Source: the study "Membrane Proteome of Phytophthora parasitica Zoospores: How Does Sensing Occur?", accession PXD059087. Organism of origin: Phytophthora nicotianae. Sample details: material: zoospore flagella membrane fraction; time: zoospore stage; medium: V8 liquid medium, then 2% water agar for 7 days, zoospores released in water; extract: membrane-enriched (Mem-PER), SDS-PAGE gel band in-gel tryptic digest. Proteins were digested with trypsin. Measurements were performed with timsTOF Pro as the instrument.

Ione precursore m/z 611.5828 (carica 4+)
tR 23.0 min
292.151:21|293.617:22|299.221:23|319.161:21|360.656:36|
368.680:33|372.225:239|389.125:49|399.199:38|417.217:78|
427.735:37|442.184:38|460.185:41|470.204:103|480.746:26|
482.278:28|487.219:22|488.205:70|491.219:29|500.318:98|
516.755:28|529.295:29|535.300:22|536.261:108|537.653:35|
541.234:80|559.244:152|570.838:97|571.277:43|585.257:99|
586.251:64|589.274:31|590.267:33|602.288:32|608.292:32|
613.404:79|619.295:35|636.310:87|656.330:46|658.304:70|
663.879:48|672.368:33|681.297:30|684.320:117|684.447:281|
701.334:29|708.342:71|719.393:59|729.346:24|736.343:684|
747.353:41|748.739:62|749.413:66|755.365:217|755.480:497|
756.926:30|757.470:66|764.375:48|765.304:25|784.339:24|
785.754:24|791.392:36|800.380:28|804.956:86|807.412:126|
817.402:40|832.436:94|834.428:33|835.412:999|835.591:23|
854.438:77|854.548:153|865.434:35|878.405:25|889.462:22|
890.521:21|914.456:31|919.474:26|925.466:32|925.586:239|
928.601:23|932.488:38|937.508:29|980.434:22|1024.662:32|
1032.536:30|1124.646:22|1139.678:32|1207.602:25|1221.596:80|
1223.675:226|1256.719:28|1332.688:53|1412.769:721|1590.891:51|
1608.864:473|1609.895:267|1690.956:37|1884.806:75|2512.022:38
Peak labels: y3 +PQK 372.225; y4 +K 500.318; y5 +I 613.404; y6 +A 684.447; y7 +A 755.480; y8 +V 854.548; y9 +A 925.586; y10 +V 1024.662; y11 +D 1139.678; y14 +SAD 1412.769; y16++ +PV 804.956; y22+++ 748.739; b4 399.199; b5 +H 536.261; b7 +AE 736.343; b8 +V 835.412; y16-H2O 1590.891; y17-NH3 1690.956; b6-H2O 589.274; b6-NH3 590.267; b8-H2O 817.402; b9-H2O 914.456; b14-H2O++ 701.334; a7 708.342; a8 807.412; internal PVSADD 585.257
Rank 1: AQAQHAEVPVSADDVAVAAIKPQK (prob. 99%)
Molecular formula: C106H175N31O35
Backbone bonds with an ion: 15 of 23
Protein: Uncharacterized protein (AM587_10017260, W2L534)
Location: 9-32
Species: Phytophthora nicotianae
Precursor neutral mass: 2442.302 Da
Peptide ends: one end was not made by the enzyme
Residues whose order the peaks leave open: A1-Q2, A3-Q4, A6-E7, P9-V10, S11-D13, P22-K24